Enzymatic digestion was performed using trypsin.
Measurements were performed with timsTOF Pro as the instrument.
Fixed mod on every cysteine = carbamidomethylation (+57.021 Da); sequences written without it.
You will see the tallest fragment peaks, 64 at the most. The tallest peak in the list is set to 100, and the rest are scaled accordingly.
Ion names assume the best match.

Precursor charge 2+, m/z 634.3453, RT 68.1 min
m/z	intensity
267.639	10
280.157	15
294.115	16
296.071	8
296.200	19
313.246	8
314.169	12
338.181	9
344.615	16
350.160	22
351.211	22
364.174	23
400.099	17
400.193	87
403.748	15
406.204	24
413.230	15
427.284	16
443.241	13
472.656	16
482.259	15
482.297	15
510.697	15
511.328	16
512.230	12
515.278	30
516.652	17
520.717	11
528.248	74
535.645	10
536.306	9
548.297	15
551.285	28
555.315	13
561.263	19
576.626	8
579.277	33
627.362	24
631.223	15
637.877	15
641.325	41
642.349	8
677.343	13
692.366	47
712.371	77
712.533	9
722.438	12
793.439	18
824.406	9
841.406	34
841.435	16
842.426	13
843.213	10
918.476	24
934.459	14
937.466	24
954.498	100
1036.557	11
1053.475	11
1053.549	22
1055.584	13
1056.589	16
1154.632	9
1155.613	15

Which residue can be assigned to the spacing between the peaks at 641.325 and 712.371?
Taking the difference yields 71.046, in agreement with alanine (A), residue mass 71.037.

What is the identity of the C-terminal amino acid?
Phenylalanine, F.

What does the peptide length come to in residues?
11 residues long.

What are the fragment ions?
m/z 400.193: y_3
m/z 528.248: y_4
m/z 641.325: y_5
m/z 712.371: y_6
m/z 841.406: y_7
m/z 954.498: y_8
m/z 1053.549: y_9
m/z 427.284: b_4
m/z 627.362: b_6
m/z 937.466: y_8-NH3
m/z 722.438: b_7-H2O
m/z 443.241: internal TVLE

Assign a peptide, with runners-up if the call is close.
1) ITVLEALQHPF (near certain)

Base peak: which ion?
The peak at m/z 954.498 comes from y_8, that is, the last 8 residues (LEALQHPF), charge 1+.

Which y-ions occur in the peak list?
y3, y4, y5, y6, y7, y8 and y9.

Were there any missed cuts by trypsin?
None were missed.

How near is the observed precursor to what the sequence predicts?
The deviation from the calculated m/z of 634.3559 is -16.7 ppm.